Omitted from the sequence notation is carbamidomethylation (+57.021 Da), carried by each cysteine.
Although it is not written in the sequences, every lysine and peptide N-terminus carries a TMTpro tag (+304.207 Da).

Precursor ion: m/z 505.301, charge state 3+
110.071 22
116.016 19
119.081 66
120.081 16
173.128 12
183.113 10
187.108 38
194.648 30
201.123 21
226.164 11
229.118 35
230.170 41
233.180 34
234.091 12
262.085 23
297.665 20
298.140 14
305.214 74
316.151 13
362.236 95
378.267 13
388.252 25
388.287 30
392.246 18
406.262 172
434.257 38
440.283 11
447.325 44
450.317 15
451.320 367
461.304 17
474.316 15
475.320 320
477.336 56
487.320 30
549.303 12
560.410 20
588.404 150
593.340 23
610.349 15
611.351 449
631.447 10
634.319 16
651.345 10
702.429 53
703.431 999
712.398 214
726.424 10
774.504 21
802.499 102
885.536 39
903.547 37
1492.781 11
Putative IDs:
1. GLLDVTCK [firm, 99%]
Modifications: only the fixed ones
Backbone bonds with an ion: 7 of 7
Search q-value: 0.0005
Order taken from the database: none
Ions assigned: internal VT-CO = 173.128, internal VT-H2O = 183.113, internal VT = 201.123, y1++ = 226.164, internal LD = 229.118, internal TC-CO = 234.091, internal TC = 262.085, y2-NH3++ = 297.665, internal DVT-H2O = 298.140, whole tag = 305.214, internal DVT = 316.151, b1 = 362.236, a2 = 447.325, y1 = 451.320, b2 = 475.320, a3 = 560.410, b3 = 588.404, y2-H2O = 593.340, y2 = 611.351, b4 = 703.431, y3 = 712.398, a5 = 774.504, b5 = 802.499, b6-H2O = 885.536, b6 = 903.547

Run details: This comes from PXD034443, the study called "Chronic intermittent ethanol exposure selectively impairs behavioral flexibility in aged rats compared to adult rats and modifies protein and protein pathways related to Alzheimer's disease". Sampled organism(s): Rattus norvegicus. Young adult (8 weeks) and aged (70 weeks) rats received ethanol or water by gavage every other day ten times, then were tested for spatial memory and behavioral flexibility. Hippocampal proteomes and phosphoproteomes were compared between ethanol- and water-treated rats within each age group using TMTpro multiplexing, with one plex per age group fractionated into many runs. Proteins were digested with trypsin. The measurements were made on Q Exactive HF.